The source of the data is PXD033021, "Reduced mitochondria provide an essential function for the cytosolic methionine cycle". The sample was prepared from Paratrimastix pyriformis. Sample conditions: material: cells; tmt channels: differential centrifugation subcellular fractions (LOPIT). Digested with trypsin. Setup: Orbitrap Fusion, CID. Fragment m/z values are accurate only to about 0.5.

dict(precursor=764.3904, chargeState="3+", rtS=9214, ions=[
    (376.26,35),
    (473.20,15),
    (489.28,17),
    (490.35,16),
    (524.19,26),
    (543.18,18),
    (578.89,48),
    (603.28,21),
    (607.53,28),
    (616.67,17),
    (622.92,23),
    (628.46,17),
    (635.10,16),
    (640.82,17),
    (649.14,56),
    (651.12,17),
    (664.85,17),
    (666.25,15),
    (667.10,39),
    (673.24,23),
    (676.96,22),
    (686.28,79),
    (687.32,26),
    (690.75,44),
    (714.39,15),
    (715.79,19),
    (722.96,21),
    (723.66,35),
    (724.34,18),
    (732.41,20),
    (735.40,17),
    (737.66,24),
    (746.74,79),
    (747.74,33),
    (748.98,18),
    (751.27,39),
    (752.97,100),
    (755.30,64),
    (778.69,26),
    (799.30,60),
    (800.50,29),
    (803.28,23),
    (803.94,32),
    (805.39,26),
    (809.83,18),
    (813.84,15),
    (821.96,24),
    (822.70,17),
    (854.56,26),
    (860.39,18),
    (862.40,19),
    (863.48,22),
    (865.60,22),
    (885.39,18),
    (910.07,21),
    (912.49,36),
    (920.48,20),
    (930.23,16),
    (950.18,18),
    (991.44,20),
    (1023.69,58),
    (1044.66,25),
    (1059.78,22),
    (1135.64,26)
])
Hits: {"[+229.1629]-VVDFN[+0.9840]DASGPFLLYNYAR": 0.95}
PTMs: a TMT 6/10/11-plex tag on the N-terminus and deamidation on N5 | Calculated monoisotopic mass: 2290.1473 Da | Precursor error: +0.9 ppm | Share of listed intensity explained: 32% | Bond coverage: 10 of 17 | Protein: arginine--tRNA ligase (PAPYR_3916, A0ABQ8UKX4) | Species: Paratrimastix pyriformis | Measured neutral mass: 2290.149 Da | Residues whose order the peaks leave open: V1-D3, F4-N5, P10-F11, Y14-Y16, A17-R18
Fragment annotation:
ion	m/z
y5	686.28
b12^2	746.74
y6	799.30
b16^2	1023.69
y9^2	578.89
b11^2	690.75
y7	912.49
y10^2	607.53
b5	805.39
b9	1135.64
y5+i	687.32
b6	920.48
b7	991.44
b3	543.18
y11^2	651.12